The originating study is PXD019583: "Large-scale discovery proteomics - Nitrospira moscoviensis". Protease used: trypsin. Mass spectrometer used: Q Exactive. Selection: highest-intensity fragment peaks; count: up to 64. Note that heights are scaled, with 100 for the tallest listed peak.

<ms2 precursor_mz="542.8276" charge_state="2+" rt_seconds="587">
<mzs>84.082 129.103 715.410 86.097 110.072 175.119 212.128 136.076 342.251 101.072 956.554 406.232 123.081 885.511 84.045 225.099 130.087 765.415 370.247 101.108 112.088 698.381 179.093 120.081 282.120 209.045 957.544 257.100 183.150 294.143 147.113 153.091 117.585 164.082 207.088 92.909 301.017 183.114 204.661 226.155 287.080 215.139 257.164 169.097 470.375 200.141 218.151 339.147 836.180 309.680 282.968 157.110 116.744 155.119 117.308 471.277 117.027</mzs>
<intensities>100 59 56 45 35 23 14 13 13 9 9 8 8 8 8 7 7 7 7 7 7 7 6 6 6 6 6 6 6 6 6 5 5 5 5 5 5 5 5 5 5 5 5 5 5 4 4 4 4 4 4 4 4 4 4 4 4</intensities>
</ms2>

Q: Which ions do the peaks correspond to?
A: immonium Q-NH3 at 84.045; immonium K-NH3 at 84.082; immonium L/I at 86.097; immonium Q at 101.072; a1 at 101.108; immonium R-NH3 at 112.088; y1-H2O at 157.110; y1 at 175.119; b2-NH3 at 183.114; b2 at 200.141; b3 at 257.164; y5++ at 309.680; a4 at 342.251; b4 at 370.247; y7-NH3++ at 406.232; y6-NH3 at 698.381; y6 at 715.410; y8 at 885.511; y9 at 956.554

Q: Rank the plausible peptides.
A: KAGIPLTQTR
Reliability: firm
Lower-ranked matches: none close